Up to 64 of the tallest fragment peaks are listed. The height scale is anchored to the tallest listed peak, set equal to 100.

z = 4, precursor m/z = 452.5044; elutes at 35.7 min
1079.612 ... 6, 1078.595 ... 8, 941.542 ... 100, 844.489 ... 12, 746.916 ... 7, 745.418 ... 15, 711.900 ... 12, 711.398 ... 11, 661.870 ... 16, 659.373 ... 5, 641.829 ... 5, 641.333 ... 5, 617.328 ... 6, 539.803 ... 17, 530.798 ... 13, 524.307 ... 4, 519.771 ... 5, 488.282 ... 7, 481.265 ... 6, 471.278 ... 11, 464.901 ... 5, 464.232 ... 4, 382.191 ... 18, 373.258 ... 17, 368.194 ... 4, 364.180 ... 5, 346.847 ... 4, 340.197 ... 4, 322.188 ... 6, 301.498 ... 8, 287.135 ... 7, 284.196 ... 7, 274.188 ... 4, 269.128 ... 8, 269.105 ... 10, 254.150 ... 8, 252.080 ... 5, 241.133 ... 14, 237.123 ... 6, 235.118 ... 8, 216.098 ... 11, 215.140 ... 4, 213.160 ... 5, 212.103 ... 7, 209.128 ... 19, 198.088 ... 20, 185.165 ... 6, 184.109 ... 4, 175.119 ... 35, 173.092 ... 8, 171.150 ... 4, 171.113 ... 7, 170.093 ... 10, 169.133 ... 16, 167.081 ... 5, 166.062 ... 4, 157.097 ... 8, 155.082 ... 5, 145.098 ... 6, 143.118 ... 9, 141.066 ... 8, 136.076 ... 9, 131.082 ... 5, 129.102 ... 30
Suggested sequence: VGGTAVLMHPVKEDVVR (firm, 99%)
Modified residues: none; Chemical formula: C79H135N23O23S; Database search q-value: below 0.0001; Neutral mass: 1805.988 Da; Order not shown by the fragments: V1-G2, G3-T4, L7-M8
Peak annotations:
1079.612 ... 6 "?", 1078.595 ... 8 "y(9)", 941.542 ... 100 "y(8)", 844.489 ... 12 "y(7)", 746.916 ... 7 "y(13)++", 745.418 ... 15 "y(6)", 711.900 ... 12 "y(12)++ 13C", 711.398 ... 11 "y(12)++", 661.870 ... 16 "y(11)++", 659.373 ... 5 "?", 641.829 ... 5 "?", 641.333 ... 5 "?", 617.328 ... 6 "y(5)", 539.803 ... 17 "y(9)++", 530.798 ... 13 "y(9)-H2O++", 524.307 ... 4 "?", 519.771 ... 5 "?", 488.282 ... 7 "y(4)", 481.265 ... 6 "?", 471.278 ... 11 "y(8)++", 464.901 ... 5 "?", 464.232 ... 4 "?", 382.191 ... 18 "internal LMH", 373.258 ... 17 "y(3)", 368.194 ... 4 "b(5)-H2O", 364.180 ... 5 "?", 346.847 ... 4 "?", 340.197 ... 4 "?", 322.188 ... 6 "?", 301.498 ... 8 "?", 287.135 ... 7 "internal GGTA", 284.196 ... 7 "internal AVL", 274.188 ... 4 "y(2)", 269.128 ... 8 "?", 269.105 ... 10 "internal MH", 254.150 ... 8 "?", 252.080 ... 5 "?", 241.133 ... 14 "?", 237.123 ... 6 "?", 235.118 ... 8 "internal HP", 216.098 ... 11 "internal GGT", 215.140 ... 4 "?", 213.160 ... 5 "internal VL", 212.103 ... 7 "?", 209.128 ... 19 "?", 198.088 ... 20 "internal GGT-H2O", 185.165 ... 6 "internal VL-CO", 184.109 ... 4 "?", 175.119 ... 35 "y(1)", 173.092 ... 8 "internal TA", 171.150 ... 4 "?", 171.113 ... 7 "internal AV", 170.093 ... 10 "?", 169.133 ... 16 "?", 167.081 ... 5 "?", 166.062 ... 4 "?", 157.097 ... 8 "b(2)", 155.082 ... 5 "internal TA-H2O", 145.098 ... 6 "internal TA-CO", 143.118 ... 9 "internal AV-CO", 141.066 ... 8 "?", 136.076 ... 9 "?", 131.082 ... 5 "?", 129.102 ... 30 "a(2)"

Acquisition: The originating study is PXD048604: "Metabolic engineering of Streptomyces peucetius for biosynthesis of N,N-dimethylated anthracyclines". organism=Streptomyces peucetius subsp. caesius. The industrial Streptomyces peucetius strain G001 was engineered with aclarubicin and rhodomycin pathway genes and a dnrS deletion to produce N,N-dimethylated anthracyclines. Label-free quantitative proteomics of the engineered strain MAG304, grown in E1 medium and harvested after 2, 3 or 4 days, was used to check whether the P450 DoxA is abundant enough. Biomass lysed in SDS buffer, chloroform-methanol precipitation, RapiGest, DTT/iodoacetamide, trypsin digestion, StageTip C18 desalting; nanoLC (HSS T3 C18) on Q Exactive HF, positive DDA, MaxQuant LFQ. Enzyme: trypsin. Fragment spectra were generated by HCD and measured on Q Exactive HF.